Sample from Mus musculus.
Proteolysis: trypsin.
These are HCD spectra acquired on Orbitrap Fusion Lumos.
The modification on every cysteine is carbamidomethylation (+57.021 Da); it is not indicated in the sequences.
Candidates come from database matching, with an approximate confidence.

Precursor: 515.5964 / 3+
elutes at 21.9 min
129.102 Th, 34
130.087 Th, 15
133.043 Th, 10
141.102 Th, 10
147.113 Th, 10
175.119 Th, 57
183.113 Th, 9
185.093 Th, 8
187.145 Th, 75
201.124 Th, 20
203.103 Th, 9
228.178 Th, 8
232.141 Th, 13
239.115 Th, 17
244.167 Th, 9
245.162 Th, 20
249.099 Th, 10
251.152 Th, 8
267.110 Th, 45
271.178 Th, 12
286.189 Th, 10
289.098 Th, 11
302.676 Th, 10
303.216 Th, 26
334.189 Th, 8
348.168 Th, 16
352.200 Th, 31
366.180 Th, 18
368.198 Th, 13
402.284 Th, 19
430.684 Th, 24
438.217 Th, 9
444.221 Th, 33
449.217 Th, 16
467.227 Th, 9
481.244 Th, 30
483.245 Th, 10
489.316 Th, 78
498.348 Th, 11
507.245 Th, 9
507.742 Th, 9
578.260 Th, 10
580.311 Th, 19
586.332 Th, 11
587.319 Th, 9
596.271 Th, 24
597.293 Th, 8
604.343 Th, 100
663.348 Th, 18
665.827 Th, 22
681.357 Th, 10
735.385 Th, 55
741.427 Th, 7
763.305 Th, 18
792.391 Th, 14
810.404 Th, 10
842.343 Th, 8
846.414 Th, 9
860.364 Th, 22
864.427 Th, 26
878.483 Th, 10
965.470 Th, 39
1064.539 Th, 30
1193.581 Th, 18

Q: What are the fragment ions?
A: 175.119 y_1 | 303.216 y_2 | 402.284 y_3 | 489.316 y_4 | 245.162 y_4^2+ | 604.343 y_5 | 302.676 y_5^2+ | 735.385 y_6 | 368.198 y_6^2+ | 864.427 y_7 | 965.470 y_8 | 483.245 y_8^2+ | 1064.539 y_9 | 1193.581 y_10 | 597.293 y_10^2+ | 665.827 y_11^2+ | 444.221 y_11^3+ | 352.200 b_3 | 481.244 b_4 | 580.311 b_5 | 681.357 b_6 | 810.404 b_7 | 286.189 y_2-17 | 586.332 y_5-18 | 587.319 y_5-17 | 846.414 y_7-18 | 334.189 b_3-18 | 663.348 b_6-18 | 792.391 b_7-18 | 187.145 a_2 | 183.113 internal VT-18 | 201.124 internal VT | 239.115 internal HE-28 | 249.099 internal HE-18 | 251.152 internal IH | 267.110 internal HE | 348.168 internal HEV-18 | 366.180 internal HEV | 467.227 internal HEVT

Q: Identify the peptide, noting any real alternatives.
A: TIHEVTEMDSVKR
Match confidence: firm